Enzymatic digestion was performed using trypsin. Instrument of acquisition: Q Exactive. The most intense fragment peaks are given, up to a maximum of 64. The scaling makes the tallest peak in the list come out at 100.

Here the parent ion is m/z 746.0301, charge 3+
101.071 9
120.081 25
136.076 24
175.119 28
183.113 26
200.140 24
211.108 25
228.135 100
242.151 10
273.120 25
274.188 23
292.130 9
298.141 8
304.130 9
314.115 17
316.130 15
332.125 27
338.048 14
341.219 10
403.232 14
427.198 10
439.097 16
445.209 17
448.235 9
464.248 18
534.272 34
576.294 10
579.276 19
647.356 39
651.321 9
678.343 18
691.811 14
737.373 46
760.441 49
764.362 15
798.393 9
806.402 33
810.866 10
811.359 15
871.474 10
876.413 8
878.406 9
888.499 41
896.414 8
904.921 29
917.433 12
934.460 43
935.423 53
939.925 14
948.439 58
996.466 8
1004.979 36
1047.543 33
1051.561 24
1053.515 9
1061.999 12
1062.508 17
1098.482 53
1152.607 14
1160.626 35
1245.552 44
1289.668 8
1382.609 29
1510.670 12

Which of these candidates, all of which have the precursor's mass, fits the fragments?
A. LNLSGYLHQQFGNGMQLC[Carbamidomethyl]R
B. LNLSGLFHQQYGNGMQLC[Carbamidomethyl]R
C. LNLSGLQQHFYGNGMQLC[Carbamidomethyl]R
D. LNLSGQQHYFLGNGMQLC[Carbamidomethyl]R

LNLSGLQQHFYGNGMQLC[Carbamidomethyl]R, option C.

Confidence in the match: 99%
Fragment matches: 175.119 = y1 | 448.235 = y3 | 576.294 = y4 | 764.362 = y6 | 878.406 = y7 | 935.423 = y8 | 1098.482 = y9 | 1245.552 = y10 | 1382.609 = y11 | 691.811 = y11 2+ | 1510.670 = y12 | 876.413 = y14 2+ | 904.921 = y15 2+ | 948.439 = y16 2+ | 1004.979 = y17 2+ | 1061.999 = y18 2+ | 228.135 = b2 | 341.219 = b3 | 811.359 = y13-NH3 2+ | 896.414 = y15-NH3 2+ | 939.925 = y16-NH3 2+ | 996.466 = y17-NH3 2+ | 211.108 = b2-NH3 | 200.140 = a2 | 242.151 = internal LQ | 101.071 = immonium Q | 120.081 = immonium F | 136.076 = immonium Y | 1062.508 = y18 2+ iso1